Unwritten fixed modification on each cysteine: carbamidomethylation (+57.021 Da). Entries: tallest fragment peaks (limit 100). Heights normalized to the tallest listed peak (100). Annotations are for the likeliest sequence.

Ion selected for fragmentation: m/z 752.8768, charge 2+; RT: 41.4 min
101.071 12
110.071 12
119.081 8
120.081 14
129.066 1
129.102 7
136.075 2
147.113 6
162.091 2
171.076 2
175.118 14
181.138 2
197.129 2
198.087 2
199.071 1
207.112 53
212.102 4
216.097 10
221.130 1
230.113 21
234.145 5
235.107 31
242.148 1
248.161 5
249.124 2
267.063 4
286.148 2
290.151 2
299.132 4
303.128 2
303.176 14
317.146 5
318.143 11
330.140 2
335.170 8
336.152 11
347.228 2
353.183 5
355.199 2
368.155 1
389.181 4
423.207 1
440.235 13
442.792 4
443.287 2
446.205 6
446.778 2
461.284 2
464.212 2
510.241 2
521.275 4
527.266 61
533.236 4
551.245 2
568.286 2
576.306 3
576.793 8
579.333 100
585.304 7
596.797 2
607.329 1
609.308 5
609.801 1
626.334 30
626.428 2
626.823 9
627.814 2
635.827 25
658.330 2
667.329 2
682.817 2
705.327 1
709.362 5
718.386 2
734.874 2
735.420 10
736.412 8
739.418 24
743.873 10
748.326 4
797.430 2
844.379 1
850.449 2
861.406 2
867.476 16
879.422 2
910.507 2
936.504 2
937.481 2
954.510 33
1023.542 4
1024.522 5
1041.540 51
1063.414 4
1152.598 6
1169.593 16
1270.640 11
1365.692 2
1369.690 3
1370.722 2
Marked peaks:
- 101.071: imm(Q)
- 110.071: imm(H)
- 120.081: imm(F)
- 175.118: y1
- 198.087: int QS-H2O
- 207.112: a2
- 212.102: int TQ-H2O
- 216.097: int QS
- 230.113: int TQ
- 235.107: b2
- 242.148: int QL
- 249.124: int FT
- 286.148: y2-NH3
- 299.132: int TQS-H2O
- 303.128: int QSS
- 303.176: y2
- 317.146: int TQS
- 318.143: b3-H2O
- 336.152: b3
- 423.207: y3-NH3
- 440.235: y3
- 446.205: b4-H2O
- 464.212: b4
- 510.241: y4-NH3
- 521.275: y9^2
- 527.266: y4
- 533.236: b5-H2O
- 551.245: b5
- 576.793: y10-NH3^2
- 585.304: y10^2
- 609.308: y5-NH3
- 626.334: y5
- 626.823: y11-H2O^2
- 635.827: y11^2
- 709.362: y12^2
- 739.418: y6
- 743.873: p-H2O^2
- 748.326: b7-H2O
- 850.449: y7-NH3
- 861.406: b8-H2O
- 867.476: y7
- 879.422: b8
- 936.504: y8-H2O
- 937.481: y8-NH3
- 954.510: y8
- 1024.522: y9-NH3
- 1041.540: y9
- 1169.593: y10
- 1270.640: y11
Call: SFTQSSQLVSHQR, 0.99
PTMs: none
Elemental formula: C63H101N21O22
Monoisotopic mass: 1503.7430 Da
Backbone bonds with an ion: 12 of 12
Source protein: Zinc finger and SCAN domain-containing protein 10 (ZSCAN10, Q96SZ4)
Position in protein: 558-570
Species: Homo sapiens
Neutral mass: 1503.739 Da
Residues the ladder does not order: none

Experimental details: Taxonomy: Homo sapiens. The sample: material: cultured cells; method: SILAC triplex (light, medium, heavy), Q Exactive HCD DDA; mixed cell types: embryonic stem cells, embryonic stem cell-derived MSC, bone marrow-derived MSC; extract: chromatin-bound protein fraction; fraction: 12. The protein sample was treated with trypsin for digestion. The experiment used HCD for fragmentation.